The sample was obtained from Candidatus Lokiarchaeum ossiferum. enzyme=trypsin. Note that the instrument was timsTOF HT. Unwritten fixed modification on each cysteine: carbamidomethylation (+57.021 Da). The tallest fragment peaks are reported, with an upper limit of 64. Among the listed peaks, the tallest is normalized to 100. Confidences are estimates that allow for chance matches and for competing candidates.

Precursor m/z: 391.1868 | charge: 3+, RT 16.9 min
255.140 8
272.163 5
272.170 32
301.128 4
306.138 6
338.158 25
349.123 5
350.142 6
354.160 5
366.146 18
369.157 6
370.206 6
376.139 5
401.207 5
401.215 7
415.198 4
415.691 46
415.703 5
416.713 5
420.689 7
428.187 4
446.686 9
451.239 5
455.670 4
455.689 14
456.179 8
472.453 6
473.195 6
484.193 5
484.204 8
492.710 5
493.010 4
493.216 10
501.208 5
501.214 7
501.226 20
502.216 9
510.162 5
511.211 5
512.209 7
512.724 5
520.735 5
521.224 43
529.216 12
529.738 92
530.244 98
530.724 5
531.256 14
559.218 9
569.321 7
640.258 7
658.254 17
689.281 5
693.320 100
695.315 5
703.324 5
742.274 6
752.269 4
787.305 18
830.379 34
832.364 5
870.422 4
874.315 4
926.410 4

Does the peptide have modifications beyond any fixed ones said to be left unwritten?
None to report.

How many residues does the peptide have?
Peptide length = 10 residues.

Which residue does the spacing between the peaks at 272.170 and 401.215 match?
The two peaks differ by 129.045; this matches glutamate (E), residue mass 129.043.

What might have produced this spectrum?
LGGNHYEEPR
Estimated confidence: very strong
Next best: none close

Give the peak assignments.
y2 (272.170); y3 (401.215); y5 (693.320); y6 (830.379); y6++ (415.691); y8++ (501.226); y9++ (529.738); y5-H2O++ (338.158); y7-H2O (926.410); y8-NH3++ (492.710); y9-H2O++ (520.735); y9-NH3++ (521.224); int HY (301.128); int HYEE (559.218); y9++ 13C (530.244)

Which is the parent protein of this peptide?
Dihydromethanophenazine:CoB--CoM heterodisulfide reductase subunit D (NEF87_000687, A0ABY6HLL8), residues 287 to 296.

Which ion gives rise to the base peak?
m/z 693.320: y5, the last 5 residues (YEEPR), charge 1+.